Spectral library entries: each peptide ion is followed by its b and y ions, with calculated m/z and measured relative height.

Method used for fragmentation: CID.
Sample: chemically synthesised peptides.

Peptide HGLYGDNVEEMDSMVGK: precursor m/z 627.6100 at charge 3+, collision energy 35
moz:195.088, intensity:0.01, ion:b2
moz:204.134, intensity:0.12, ion:y2
moz:236.121, intensity:0.01, ion:b4^2+
moz:261.141, intensity:0.01, ion:y5^2+
moz:303.203, intensity:0.07, ion:y3
moz:308.172, intensity:0.01, ion:b3
moz:322.145, intensity:0.01, ion:b6^2+
moz:379.167, intensity:0.03, ion:b7^2+
moz:384.175, intensity:0.03, ion:y7^2+
moz:428.701, intensity:0.27, ion:b8^2+
moz:434.243, intensity:0.06, ion:y4
moz:448.696, intensity:0.02, ion:y8^2+
moz:471.235, intensity:0.03, ion:b4
moz:493.222, intensity:0.19, ion:b9^2+
moz:513.218, intensity:0.13, ion:y9^2+
moz:521.275, intensity:0.09, ion:y5
moz:528.257, intensity:0.02, ion:b5
moz:557.744, intensity:0.22, ion:b10^2+
moz:562.752, intensity:0.04, ion:y10^2+
moz:619.773, intensity:0.01, ion:y11^2+
moz:636.302, intensity:0.18, ion:y6
moz:643.283, intensity:0.03, ion:b6
moz:677.287, intensity:0.01, ion:y12^2+
moz:680.777, intensity:0.07, ion:b12^2+
moz:724.293, intensity:0.15, ion:b13^2+
moz:757.326, intensity:0.26, ion:b7
moz:767.343, intensity:0.20, ion:y7
moz:787.329, intensity:0.01, ion:y14^2+
moz:789.814, intensity:0.16, ion:b14^2+
moz:839.348, intensity:1.00, ion:b15^2+
moz:856.395, intensity:0.23, ion:b8
moz:867.859, intensity:0.09, ion:b16^2+
moz:872.382, intensity:0.01, ion:y16^2+
moz:896.385, intensity:0.24, ion:y8
moz:985.437, intensity:0.08, ion:b9
moz:1025.428, intensity:0.25, ion:y9
moz:1114.480, intensity:0.08, ion:b10
moz:1124.496, intensity:0.01, ion:y10
moz:1245.521, intensity:0.01, ion:b11
moz:1360.547, intensity:0.01, ion:b12
moz:1447.579, intensity:0.01, ion:b13
moz:1578.620, intensity:0.01, ion:b14

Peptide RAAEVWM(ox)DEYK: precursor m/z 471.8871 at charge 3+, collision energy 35
moz:147.113, intensity:0.03, ion:y1
moz:150.095, intensity:0.01, ion:b3^2+
moz:214.616, intensity:0.01, ion:b4^2+
moz:228.146, intensity:0.01, ion:b2
moz:264.150, intensity:0.05, ion:b5^2+
moz:299.183, intensity:0.04, ion:b3
moz:310.176, intensity:0.12, ion:y2
moz:351.144, intensity:0.16, ion:y5^2+
moz:357.190, intensity:0.41, ion:b6^2+
moz:428.225, intensity:0.45, ion:b4
moz:430.708, intensity:0.37, ion:b7^2+
moz:439.219, intensity:0.04, ion:y3
moz:444.184, intensity:1.00, ion:y6^2+
moz:488.221, intensity:0.03, ion:b8^2+
moz:493.718, intensity:0.15, ion:y7^2+
moz:527.294, intensity:0.84, ion:b5
moz:552.743, intensity:0.19, ion:b9^2+
moz:554.246, intensity:0.43, ion:y4
moz:558.239, intensity:0.03, ion:y8^2+
moz:593.758, intensity:0.01, ion:y9^2+
moz:629.276, intensity:0.01, ion:y10^2+
moz:634.274, intensity:0.16, ion:b10^2+
moz:701.281, intensity:0.61, ion:y5
moz:713.373, intensity:0.11, ion:b6
moz:860.408, intensity:0.01, ion:b7
moz:887.360, intensity:0.24, ion:y6
moz:975.435, intensity:0.01, ion:b8
moz:986.429, intensity:0.01, ion:y7
moz:1104.478, intensity:0.01, ion:b9

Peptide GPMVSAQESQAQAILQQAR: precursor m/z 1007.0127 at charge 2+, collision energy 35
moz:286.122, intensity:0.01, ion:b3
moz:374.215, intensity:0.12, ion:y3
moz:385.190, intensity:0.04, ion:b4
moz:472.222, intensity:0.04, ion:b5
moz:502.273, intensity:0.30, ion:y4
moz:543.260, intensity:0.05, ion:b6
moz:563.820, intensity:0.01, ion:y10^2+
moz:607.336, intensity:0.01, ion:y11^2+
moz:615.357, intensity:1.00, ion:y5
moz:671.318, intensity:0.06, ion:b7
moz:728.441, intensity:0.35, ion:y6
moz:771.405, intensity:0.01, ion:y14^2+
moz:799.478, intensity:0.53, ion:y7
moz:800.361, intensity:0.22, ion:b8
moz:814.921, intensity:0.02, ion:y15^2+
moz:864.455, intensity:0.05, ion:y16^2+
moz:887.393, intensity:0.05, ion:b9
moz:927.537, intensity:0.44, ion:y8
moz:929.976, intensity:0.02, ion:y17^2+
moz:978.502, intensity:0.07, ion:y18^2+
moz:998.574, intensity:0.37, ion:y9
moz:1015.451, intensity:0.02, ion:b10
moz:1086.488, intensity:0.15, ion:b11
moz:1126.633, intensity:0.20, ion:y10
moz:1213.665, intensity:0.54, ion:y11
moz:1214.547, intensity:0.47, ion:b12
moz:1285.584, intensity:0.19, ion:b13
moz:1342.707, intensity:0.35, ion:y12
moz:1398.668, intensity:0.55, ion:b14
moz:1470.766, intensity:0.23, ion:y13
moz:1511.752, intensity:0.26, ion:b15
moz:1541.803, intensity:0.12, ion:y14
moz:1628.835, intensity:0.21, ion:y15
moz:1639.811, intensity:0.12, ion:b16
moz:1727.903, intensity:0.02, ion:y16
moz:1767.869, intensity:0.05, ion:b17
moz:1838.906, intensity:0.08, ion:b18
moz:1858.944, intensity:0.01, ion:y17

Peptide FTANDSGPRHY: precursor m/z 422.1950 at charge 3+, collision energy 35
moz:160.074, intensity:0.01, ion:y2^2+
moz:182.081, intensity:0.01, ion:y1
moz:249.123, intensity:0.11, ion:b2
moz:315.161, intensity:0.01, ion:y5^2+
moz:319.140, intensity:0.01, ion:y2
moz:320.160, intensity:0.01, ion:b3
moz:358.677, intensity:0.15, ion:y6^2+
moz:416.191, intensity:0.14, ion:y7^2+
moz:434.203, intensity:0.01, ion:b4
moz:473.212, intensity:0.05, ion:y8^2+
moz:473.723, intensity:0.05, ion:b9^2+
moz:475.241, intensity:0.01, ion:y3
moz:508.731, intensity:1.00, ion:y9^2+
moz:542.252, intensity:0.04, ion:b10^2+
moz:549.230, intensity:0.03, ion:b5
moz:559.255, intensity:0.19, ion:y10^2+
moz:572.294, intensity:0.01, ion:y4
moz:629.315, intensity:0.01, ion:y5
moz:636.262, intensity:0.01, ion:b6
moz:716.347, intensity:0.01, ion:y6
moz:790.337, intensity:0.01, ion:b8
moz:831.374, intensity:0.01, ion:y7
moz:945.417, intensity:0.01, ion:y8
moz:946.438, intensity:0.01, ion:b9